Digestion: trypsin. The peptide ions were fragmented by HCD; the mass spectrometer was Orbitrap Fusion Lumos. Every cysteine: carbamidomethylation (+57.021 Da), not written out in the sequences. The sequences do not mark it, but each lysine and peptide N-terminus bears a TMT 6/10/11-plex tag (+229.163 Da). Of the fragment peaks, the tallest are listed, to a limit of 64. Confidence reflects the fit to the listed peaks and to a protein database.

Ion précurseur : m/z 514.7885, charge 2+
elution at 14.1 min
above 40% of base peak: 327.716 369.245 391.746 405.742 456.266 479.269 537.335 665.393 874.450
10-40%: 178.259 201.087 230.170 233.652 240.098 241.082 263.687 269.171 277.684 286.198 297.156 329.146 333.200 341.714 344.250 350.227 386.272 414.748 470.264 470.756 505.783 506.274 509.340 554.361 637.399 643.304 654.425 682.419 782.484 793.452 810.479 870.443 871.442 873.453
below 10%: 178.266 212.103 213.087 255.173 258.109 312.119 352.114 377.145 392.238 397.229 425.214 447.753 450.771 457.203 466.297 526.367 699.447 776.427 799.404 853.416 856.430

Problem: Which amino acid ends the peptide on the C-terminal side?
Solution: Alanine (A)

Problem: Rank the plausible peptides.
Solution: {"RPAQQEA": 0.98}

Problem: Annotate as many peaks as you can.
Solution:
| m/z | ion |
|---|---|
| 201.087 | y2-H2O |
| 230.170 | whole tag |
| 297.156 | PAQ internal |
| 329.146 | y3-H2O |
| 333.200 | b4-NH3^2+ |
| 341.714 | b4^2+ |
| 386.272 | b1 |
| 397.229 | b5-NH3^2+ |
| 405.742 | b5^2+ |
| 425.214 | PAQQ internal |
| 457.203 | y4-H2O |
| 466.297 | b2-NH3 |
| 470.264 | b6^2+ |
| 505.783 | precursor-H2O^2+ |
| 506.274 | precursor-NH3^2+ |
| 526.367 | a3 |
| 537.335 | b3-NH3 |
| 554.361 | b3 |
| 643.304 | y6 |
| 654.425 | a4 |
| 665.393 | b4-NH3 |
| 682.419 | b4 |
| 782.484 | a5 |
| 793.452 | b5-NH3 |
| 810.479 | b5 |